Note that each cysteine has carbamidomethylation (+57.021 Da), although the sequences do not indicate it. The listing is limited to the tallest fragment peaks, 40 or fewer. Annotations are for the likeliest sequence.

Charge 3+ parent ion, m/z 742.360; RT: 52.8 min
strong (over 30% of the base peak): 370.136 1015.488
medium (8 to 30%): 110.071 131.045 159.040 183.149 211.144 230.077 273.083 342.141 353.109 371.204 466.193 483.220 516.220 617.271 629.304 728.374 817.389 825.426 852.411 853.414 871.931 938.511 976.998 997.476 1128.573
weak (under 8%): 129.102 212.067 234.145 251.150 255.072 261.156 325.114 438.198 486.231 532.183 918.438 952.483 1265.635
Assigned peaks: imm. H (110.071); y1-H2O (129.102); a1 (131.045); b1 (159.040); internal PL-CO (183.149); internal PL (211.144); y2 (234.145); internal HL (251.150); b2-H2O (255.072); b2 (273.083); a3 (342.141); b3-NH3 (353.109); b3 (370.136); y3 (371.204); b4-NH3 (466.193); b4 (483.220); y4 (486.231); internal NYTH (516.220); y5 (617.271); y7 (817.389); y15++ (871.931); y8 (918.438); y17++ (976.998); y9-H2O (997.476); y9 (1015.488); y10 (1128.573); y11 (1265.635)
Top candidate: [Carbamyl]-DNPLVNYTHLPTTVMDHSK, 99%
Theoretical neutral mass: 2224.0583 Da
From protein: Sulfotransferase 1B1 (SULT1B1, O43704)
Position in protein: 235-253
Precursor neutral mass: 2224.058 Da
Order taken from the database: V5-T8, T13-V14, S18-K19

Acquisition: Material from Homo sapiens was analysed. Peptides were generated by digestion with trypsin. Ion dissociation was performed by HCD.